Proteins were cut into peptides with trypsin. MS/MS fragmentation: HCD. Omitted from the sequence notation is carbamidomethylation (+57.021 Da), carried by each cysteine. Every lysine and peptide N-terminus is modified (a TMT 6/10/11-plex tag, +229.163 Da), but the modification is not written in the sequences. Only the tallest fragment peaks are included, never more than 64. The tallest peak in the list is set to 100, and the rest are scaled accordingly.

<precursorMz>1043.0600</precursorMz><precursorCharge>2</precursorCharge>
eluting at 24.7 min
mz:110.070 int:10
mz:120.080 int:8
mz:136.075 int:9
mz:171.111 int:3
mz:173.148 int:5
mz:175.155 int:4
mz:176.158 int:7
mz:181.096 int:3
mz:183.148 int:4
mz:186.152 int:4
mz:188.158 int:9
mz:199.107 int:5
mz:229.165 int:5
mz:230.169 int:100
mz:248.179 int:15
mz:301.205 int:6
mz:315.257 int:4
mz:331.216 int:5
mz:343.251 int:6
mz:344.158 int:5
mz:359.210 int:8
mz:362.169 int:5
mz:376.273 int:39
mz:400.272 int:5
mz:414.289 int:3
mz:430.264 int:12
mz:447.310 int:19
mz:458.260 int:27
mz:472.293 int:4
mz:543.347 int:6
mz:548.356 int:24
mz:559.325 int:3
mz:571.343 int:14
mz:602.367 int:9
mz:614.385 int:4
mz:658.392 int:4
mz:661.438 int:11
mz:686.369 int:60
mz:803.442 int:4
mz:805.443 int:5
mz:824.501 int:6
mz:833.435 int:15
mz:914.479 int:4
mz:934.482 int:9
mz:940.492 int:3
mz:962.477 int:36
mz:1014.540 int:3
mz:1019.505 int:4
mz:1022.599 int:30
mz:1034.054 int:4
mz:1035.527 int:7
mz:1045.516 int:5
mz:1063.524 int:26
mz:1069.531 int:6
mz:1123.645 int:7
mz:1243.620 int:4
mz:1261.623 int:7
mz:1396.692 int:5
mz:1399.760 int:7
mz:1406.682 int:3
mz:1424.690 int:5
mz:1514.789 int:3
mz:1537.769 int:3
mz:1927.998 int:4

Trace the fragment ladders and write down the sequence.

The precursor, m/z 1043.0600 with charge state 2+, has neutral mass 2084.105 Da.

The y ions, taken from the C-terminus, build up from water plus a proton (19.018):
y1 376.273: +357.255 = K(+229.16)
y2 447.310: +71.037 = A
y3 548.356: +101.046 = T
y4 661.438: +113.082 = L/I
y5 824.501: +163.063 = Y
y7 1022.599: +198.098 = a gap that fits P + T (order open)
y8 1123.645: +101.046 = T
y10 1399.760: +276.115 = a gap that fits E + F (order open)
y11 1514.789: +115.029 = D
Delta (MH+ - last y): 570.32 = unidentified residues

We read the b series from the N-terminus, starting from a proton (1.007):
b2 458.260: +457.253 = a gap that fits M + P, or N + N, after taking off the terminal +229.16 (order open)
b3 571.343: +113.083 = L/I
b4 686.369: +115.026 = D
b5 833.435: +147.066 = F
b6 962.477: +129.042 = E
b7 1063.524: +101.047 = T
b9 1261.623: +198.099 = a gap that fits P + T (order open)
b10 1424.690: +163.067 = Y
b11 1537.769: +113.079 = L/I
From the end of the b ladder to the whole peptide (MH+, less water): 529.33 = unidentified residues

That gives (457.253 Da)LDFET(198.099 Da)YLTAK; these steps do not settle the rest. L stands for leucine or isoleucine, which have the same mass.

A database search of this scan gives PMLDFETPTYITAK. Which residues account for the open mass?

(tmt)-PM accounts for the 457.253 gap (calc. 457.256).
PT accounts for the 198.099 gap (calc. 198.100).
Peptide mass: 2084.127 Da (calculated).

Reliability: almost certain, 99%
Peaks accounted for:
immonium F	120.08
immonium Y	136.08
internal TP-CO	171.11
internal TP-H2O	181.10
internal TP	199.11
cleaved tag	230.17
internal PTY-H2O	344.16
internal PTY	362.17
y1	376.27
a2	430.26
y2	447.31
b2	458.26
a3	543.35
y3	548.36
b3	571.34
y4	661.44
b4	686.37
a5	805.44
y5	824.50
b5	833.44
a6	934.48
b6	962.48
y7	1022.60
p-H2O²⁺	1034.05
a7	1035.53
b7-H2O	1045.52
b7	1063.52
y8	1123.65
b9-H2O	1243.62
b9	1261.62
a10	1396.69
y10	1399.76
b10-H2O	1406.68
b10	1424.69
y11	1514.79
b11	1537.77